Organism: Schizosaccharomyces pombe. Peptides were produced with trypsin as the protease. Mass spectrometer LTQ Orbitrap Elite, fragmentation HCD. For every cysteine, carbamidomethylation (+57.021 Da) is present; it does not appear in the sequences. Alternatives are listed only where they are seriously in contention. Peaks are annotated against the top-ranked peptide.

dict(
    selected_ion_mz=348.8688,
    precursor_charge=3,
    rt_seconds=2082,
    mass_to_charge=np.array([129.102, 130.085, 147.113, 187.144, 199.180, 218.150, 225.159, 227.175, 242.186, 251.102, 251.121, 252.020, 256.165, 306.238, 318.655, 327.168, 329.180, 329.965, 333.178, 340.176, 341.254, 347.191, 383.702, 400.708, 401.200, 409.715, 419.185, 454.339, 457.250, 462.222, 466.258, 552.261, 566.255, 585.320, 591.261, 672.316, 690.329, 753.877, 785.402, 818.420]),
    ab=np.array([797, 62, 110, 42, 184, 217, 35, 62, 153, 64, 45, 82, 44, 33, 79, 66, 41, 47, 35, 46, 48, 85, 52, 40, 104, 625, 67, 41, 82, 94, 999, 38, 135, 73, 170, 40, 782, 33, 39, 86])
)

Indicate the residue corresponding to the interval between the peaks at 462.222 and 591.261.
Delta = 129.039; match: glutamate (E) (residue mass 129.043).

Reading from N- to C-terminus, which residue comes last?
Lysine, K.

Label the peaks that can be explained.
129.102 y1-18
130.085 y1-17
147.113 y1
199.180 a2
218.150 y2
227.175 b2
242.186 internal LK
329.180 y3-18
341.254 internal LKV
347.191 y3
400.708 y7-18(2+)
401.200 y7-17(2+)
409.715 y7(2+)
454.339 b4
457.250 y8-18(2+)
462.222 y4
466.258 y8(2+)
591.261 y5
672.316 y6-18
690.329 y6
818.420 y7

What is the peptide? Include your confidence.
LLKVEDEAK (prob. 99%)

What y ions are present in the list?
y1, y2, y3, y4, y5, y6, y7 and y8.

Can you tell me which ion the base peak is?
Identity of m/z 466.258: y8(2+) - the last 8 residues (LKVEDEAK), charge 2+.

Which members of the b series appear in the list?
b2 and b4.

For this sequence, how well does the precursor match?
The theoretical value, m/z 348.8694, yields a relative error of -1.6 ppm.